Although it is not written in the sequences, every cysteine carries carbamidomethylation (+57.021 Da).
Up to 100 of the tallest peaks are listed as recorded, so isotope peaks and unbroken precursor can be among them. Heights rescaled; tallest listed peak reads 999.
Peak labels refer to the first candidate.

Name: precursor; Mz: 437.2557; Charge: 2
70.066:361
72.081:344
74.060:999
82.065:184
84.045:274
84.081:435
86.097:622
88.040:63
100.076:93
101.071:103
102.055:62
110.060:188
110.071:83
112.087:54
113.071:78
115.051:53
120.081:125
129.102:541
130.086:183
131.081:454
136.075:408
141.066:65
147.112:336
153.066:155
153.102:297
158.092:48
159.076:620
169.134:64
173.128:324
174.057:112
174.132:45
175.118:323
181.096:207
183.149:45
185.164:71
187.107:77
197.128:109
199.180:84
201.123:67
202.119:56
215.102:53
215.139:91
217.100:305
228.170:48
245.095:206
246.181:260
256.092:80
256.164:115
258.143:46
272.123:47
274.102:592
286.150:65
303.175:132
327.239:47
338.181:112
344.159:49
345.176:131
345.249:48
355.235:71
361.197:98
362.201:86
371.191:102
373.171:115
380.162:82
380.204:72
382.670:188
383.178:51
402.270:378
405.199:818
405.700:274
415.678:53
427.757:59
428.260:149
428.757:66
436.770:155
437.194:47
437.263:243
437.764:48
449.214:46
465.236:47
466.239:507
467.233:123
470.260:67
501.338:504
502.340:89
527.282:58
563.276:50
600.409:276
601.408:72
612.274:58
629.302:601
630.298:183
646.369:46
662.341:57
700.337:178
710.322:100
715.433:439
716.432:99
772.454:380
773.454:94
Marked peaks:
  72.081 imm. V
  74.060 a(1)+
  84.081 imm. K-NH3
  88.040 imm. D
  129.102 y(1)-H2O+
  130.086 y(1)-NH3+
  131.081 a(2)+
  141.066 b(2)-H2O+
  147.112 y(1)+
  159.076 b(2)+
  228.170 y(2)-H2O+
  246.181 y(2)+
  256.092 b(3)-H2O+
  256.164 internal-VVG
  272.123 internal-GDV
  274.102 b(3)+
  327.239 y(3)-H2O+
  345.176 a(4)+
  345.249 y(3)+
  355.235 internal-VVGV
  371.191 internal-GDVV
  373.171 b(4)+
  402.270 y(4)+
  501.338 y(5)+
  502.340 y(5)+ isotope
  600.409 y(6)+
  601.408 y(6)+ isotope
  715.433 y(7)+
  716.432 y(7)+ isotope
  772.454 y(8)+
  773.454 y(8)+ isotope
Proposed peptides: {"TGDVVGVVK": "99%"}
Calculated mass: 872.4967 Da | Precursor error: +0.1 ppm | Intensity explained: 43% | Bonds covered: 8 of 8 | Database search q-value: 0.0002 | Protein: Thiosulfate oxidation carrier protein SoxY (soxY, A0A9E4P3G7) | Protein positions: 129-137

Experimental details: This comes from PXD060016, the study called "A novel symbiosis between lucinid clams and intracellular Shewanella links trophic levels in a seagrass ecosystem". Sample conditions: organism: Loripes orbiculatus with symbionts (Candidatus Thiodiazotropha taylori, Shewanella sp.); material: gill tissue; setting: intertidal seagrass sediment. Enzymatic digestion was performed using trypsin. Spectra were acquired by HCD fragmentation; the instrument was Q Exactive HF.